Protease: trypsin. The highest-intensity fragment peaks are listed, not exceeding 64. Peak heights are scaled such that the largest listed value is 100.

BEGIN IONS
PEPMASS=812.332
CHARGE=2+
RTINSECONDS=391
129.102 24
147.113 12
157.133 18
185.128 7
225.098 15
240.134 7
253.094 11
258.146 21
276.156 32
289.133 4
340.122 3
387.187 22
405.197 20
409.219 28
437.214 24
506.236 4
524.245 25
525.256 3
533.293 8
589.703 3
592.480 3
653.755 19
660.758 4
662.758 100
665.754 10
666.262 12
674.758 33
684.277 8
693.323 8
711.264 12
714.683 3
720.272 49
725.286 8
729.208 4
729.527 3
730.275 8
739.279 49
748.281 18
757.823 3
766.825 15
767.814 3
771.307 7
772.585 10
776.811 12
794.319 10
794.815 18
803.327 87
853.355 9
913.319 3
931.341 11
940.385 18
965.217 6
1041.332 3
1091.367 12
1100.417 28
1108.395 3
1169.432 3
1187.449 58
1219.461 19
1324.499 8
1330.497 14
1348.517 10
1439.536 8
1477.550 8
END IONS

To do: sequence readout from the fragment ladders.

The neutral mass is 1622.649 Da for the 2+ precursor at m/z 812.332.

y ladder from the C-terminus, baseline water + proton = 19.018:
y1 147.113: +128.095 = K
y2 276.156: +129.043 = E
y3 405.197: +129.041 = E
y4 533.293: +128.096 = K
y5 693.323: +160.030 = C(+57.02)
y6 853.355: +160.032 = C(+57.02)
y7 940.385: +87.030 = S
y8 1100.417: +160.032 = C(+57.02)
y9 1187.449: +87.032 = S
y10 1324.499: +137.050 = H
y11 1439.536: +115.037 = D
Last y ion to MH+: 184.12 = a gap that could be A + L/I

Stepping through the b ions from the N-terminus, beginning from a proton (1.007):
b2 185.128: +184.121 = a gap that could be A + L/I
b4 437.214: +252.086 = a gap that could be D + H
b5 524.245: +87.031 = S
b6 684.277: +160.032 = C(+57.02)
b7 771.307: +87.030 = S
b8 931.341: +160.034 = C(+57.02)
b9 1091.367: +160.026 = C(+57.02)
b10 1219.461: +128.094 = K
b11 1348.517: +129.056 = E
b12 1477.550: +129.033 = E
The gap from the last b ion to the whole peptide (MH+, less water) is 128.10, which corresponds to K

That gives [184.121 Da]DHSC(cam)SC(cam)C(cam)KEEK; these steps do not settle the rest.

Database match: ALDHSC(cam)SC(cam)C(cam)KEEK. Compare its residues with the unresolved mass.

184.121: AL, 184.121 by calculation
Calculated mass 1622.649 Da; observed 1622.649 Da.

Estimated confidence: very high, 99%
Annotated peaks: 129.10: y1-H2O, 147.11: y1, 157.13: a2, 185.13: b2, 225.10: int. HS, 253.09: int. DH, 258.15: y2-H2O, 276.16: y2, 289.13: int. C(cam)K, 340.12: int. DHS, 387.19: y3-H2O, 405.20: y3, 409.22: a4, 437.21: b4, 506.24: b5-H2O, 524.25: b5, 533.29: y4, 653.76: y10-H2O^2+, 662.76: y10^2+, 665.75: b11-H2O^2+, 666.26: b6-H2O, 674.76: b11^2+, 684.28: b6, 693.32: y5, 711.26: y11-H2O^2+, 720.27: y11^2+, 730.28: b12-H2O^2+, 739.28: b12^2+, 767.81: y12-H2O^2+, 771.31: b7, 776.81: y12^2+, 803.33: precursor-H2O^2+, 853.36: y6, 931.34: b8, 940.39: y7, 1091.37: b9, 1100.42: y8, 1169.43: y9-H2O, 1187.45: y9, 1219.46: b10, 1324.50: y10, 1330.50: b11-H2O, 1348.52: b11, 1439.54: y11, 1477.55: b12